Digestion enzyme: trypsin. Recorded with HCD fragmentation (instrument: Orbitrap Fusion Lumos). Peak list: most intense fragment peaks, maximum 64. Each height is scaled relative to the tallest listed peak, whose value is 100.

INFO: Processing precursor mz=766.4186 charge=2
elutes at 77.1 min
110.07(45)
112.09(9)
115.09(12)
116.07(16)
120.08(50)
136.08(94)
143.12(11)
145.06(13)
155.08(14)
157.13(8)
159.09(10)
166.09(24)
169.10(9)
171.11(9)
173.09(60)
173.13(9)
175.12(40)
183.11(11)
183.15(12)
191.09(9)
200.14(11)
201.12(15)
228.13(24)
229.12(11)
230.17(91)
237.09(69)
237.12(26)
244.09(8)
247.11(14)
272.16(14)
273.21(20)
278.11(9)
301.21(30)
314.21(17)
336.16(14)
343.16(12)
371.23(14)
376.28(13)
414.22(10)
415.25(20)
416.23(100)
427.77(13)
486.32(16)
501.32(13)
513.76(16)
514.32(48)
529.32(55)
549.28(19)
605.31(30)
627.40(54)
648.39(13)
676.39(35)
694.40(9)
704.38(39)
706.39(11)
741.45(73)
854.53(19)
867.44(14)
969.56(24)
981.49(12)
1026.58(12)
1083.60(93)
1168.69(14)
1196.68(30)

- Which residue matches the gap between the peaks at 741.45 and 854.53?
  Difference 113.08, in line with leucine or isoleucine (L/I) (residue mass 113.08).

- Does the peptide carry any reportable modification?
  Yes, this peptide carries a TMT 6/10/11-plex tag on the N-terminus and oxidation on M12.

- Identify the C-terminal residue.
  A (alanine).

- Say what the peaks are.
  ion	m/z
y2	237.09
y3	336.16
b2	415.25
b3	514.32
b4	627.40
b5	741.45
b6	854.53
b7	969.56
b8	1026.58
b9	1083.60
b10	1196.68
y2-64	173.09
y3-64	272.16
a3	486.32
a10	1168.69
int(GGL)	228.13
int(NID)	343.16
intact tag	230.17

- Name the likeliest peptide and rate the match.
  (+229.16)-GQVINIDGGLVM(+15.99)A
Probability: 99%